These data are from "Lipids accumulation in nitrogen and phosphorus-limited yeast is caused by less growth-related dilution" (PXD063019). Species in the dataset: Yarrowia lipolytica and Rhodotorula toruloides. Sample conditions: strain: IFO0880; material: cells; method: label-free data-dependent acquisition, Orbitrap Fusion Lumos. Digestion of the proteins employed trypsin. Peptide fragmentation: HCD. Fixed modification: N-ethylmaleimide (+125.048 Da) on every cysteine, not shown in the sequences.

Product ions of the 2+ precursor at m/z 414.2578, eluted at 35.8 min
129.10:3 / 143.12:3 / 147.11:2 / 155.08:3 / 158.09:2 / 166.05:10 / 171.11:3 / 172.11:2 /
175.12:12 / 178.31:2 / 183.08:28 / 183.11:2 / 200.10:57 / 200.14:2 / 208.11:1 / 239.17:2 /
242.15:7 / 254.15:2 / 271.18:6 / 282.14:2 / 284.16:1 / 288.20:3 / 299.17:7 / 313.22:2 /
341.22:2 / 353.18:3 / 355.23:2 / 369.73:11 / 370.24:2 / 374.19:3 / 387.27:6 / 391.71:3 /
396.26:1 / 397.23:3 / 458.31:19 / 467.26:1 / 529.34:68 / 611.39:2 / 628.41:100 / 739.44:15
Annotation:
* 175.12 = y1
* 288.20 = y2
* 387.27 = y3
* 458.31 = y4
* 529.34 = y5
* 628.41 = y6
* 200.10 = b2
* 299.17 = b3
* 158.09 = y1-NH3
* 370.24 = y3-NH3
* 611.39 = y6-NH3
* 739.44 = y7-NH3
* 183.08 = b2-NH3
* 282.14 = b3-NH3
* 353.18 = b4-NH3
* 172.11 = a2
* 271.18 = a3
* 143.12 = internal VA-CO
* 171.11 = internal VA
* 242.15 = internal VAA
* 341.22 = internal VAAV
* 355.23 = internal AAVL
Candidate peptides:
* AQVAAVLR (0.99)
PTMs: none; Monoisotopic mass: 826.5025 Da; Precursor mass error: -1.7 ppm; Explained intensity: 87%; Cleavages seen: 6 of 7; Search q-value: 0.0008; Measured neutral mass: 826.501 Da; Order not fixed by the main ion series: A1-Q2